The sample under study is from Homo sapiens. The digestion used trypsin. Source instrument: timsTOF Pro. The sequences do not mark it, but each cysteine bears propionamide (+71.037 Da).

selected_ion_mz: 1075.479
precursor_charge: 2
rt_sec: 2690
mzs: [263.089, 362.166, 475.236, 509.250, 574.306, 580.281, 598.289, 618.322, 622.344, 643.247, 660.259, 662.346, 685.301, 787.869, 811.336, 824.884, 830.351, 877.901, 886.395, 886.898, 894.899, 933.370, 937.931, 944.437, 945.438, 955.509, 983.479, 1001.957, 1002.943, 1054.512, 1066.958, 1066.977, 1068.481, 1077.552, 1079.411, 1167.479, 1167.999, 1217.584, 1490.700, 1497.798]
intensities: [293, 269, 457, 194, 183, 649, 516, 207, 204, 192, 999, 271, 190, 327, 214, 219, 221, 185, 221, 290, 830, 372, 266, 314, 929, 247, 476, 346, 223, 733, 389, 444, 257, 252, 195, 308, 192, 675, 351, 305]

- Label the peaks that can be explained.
    263.089 y2
  475.236 y4
  574.306 y5
  983.479 y9
  1054.512 y10
  1217.584 y11
  1490.700 y13
  660.259 b6
  933.370 b8
  1167.479 b10
  894.899 b16^2
  944.437 b17^2
  1001.957 b18^2
  1079.411 b9-NH3
  886.395 b16-NH3^2
  1066.958 prec-NH3^2
  886.898 b16-NH3^2 13C

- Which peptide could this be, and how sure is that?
  ESNSNQCVYAAHNSVIVDE
Conf.: 99%

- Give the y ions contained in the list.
  y2, y4, y5, y9, y10, y11 and y13.